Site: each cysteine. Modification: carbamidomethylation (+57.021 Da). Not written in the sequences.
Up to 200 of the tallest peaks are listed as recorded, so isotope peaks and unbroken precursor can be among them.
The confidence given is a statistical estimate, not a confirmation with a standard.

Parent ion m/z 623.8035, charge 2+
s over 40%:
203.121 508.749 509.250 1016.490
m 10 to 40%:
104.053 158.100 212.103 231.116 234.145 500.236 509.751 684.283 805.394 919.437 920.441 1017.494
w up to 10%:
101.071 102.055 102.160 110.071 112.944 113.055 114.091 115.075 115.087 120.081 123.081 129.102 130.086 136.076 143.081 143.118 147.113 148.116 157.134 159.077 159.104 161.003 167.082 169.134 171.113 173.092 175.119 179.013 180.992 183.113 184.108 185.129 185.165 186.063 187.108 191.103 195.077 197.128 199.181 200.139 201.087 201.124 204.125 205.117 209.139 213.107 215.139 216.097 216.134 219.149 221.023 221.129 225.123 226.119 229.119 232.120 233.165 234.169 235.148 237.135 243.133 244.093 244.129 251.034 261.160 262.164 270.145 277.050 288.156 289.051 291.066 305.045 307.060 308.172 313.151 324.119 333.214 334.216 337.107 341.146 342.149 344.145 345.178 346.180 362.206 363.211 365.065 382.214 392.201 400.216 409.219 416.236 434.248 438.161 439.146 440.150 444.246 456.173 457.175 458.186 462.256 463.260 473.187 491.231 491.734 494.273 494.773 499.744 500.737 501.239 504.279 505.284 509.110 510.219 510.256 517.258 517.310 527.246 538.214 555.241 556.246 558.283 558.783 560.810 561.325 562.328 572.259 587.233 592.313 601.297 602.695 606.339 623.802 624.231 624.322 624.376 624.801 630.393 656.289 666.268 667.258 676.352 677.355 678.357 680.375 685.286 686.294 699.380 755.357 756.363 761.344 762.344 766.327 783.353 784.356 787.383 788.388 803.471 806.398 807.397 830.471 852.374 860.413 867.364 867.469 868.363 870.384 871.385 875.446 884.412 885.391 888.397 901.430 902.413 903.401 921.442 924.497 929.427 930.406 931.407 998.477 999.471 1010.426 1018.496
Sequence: MVPNEDVEVSK, 99%
Formula: C52H87N13O20S
Share of listed intensity explained: 77%
Bonds covered: 10 of 10
Source protein: Dihydrolipoyl dehydrogenase (lpdA, D6AWP2)
Precursor neutral mass: 1245.592 Da
Annotated peaks:
ion	m/z
imm(E)	102.055
imm(M)	104.053
y1-H2O	129.102
y1-NH3	130.086
y1	147.113
y1+i	148.116
internal-VP-CO	169.134
internal-PN-CO	184.108
internal-VS	187.108
internal-VP	197.128
internal-VE-CO	201.124
a2	203.121
a2+i	204.125
internal-PN	212.103
internal-PN+i	213.107
internal-NE-CO	216.097
y2-H2O	216.134
internal-VE	229.119
b2	231.116
b2+i	232.120
y2	234.145
y2+i	235.148
internal-NE	244.093
y3	333.214
y3+i	334.216
internal-PNE	341.146
internal-PNE+i	342.149
internal-EDV	344.145
y4-H2O	444.246
internal-PNED	456.173
internal-PNED+i	457.175
internal-NEDV	458.186
y4	462.256
y4+i	463.260
internal-EDVE	473.187
y9-H2O(2+)	499.744
y9-NH3(2+)	500.236
y9-NH3(2+)+i	500.737
y9-NH3(2+)+2i	501.239
y9(2+)	508.749
y9(2+)+i	509.250
y9(2+)+2i	509.751
y9(2+)+3i	510.256
internal-PNEDV	555.241
internal-PNEDV+i	556.246
y10(2+)	558.283
y10(2+)+i	558.783
y5	561.325
y5+i	562.328
precursor(2+)	623.802
y6	676.352
y6+i	677.355
y6+2i	678.357
internal-PNEDVE	684.283
internal-PNEDVE+i	685.286
internal-PNEDVE+2i	686.294
y7-H2O	787.383
y7-H2O+i	788.388
y7	805.394
y7+i	806.398
y7+2i	807.397
y8-H2O	901.430
y8-NH3	902.413
y8	919.437
y8+i	920.441
y8+2i	921.442
y9-H2O	998.477
y9-NH3	999.471
y9	1016.490
y9+i	1017.494
y9+2i	1018.496

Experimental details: The proteins were cleaved with trypsin. Acquisition: HCD on Orbitrap Exploris 480.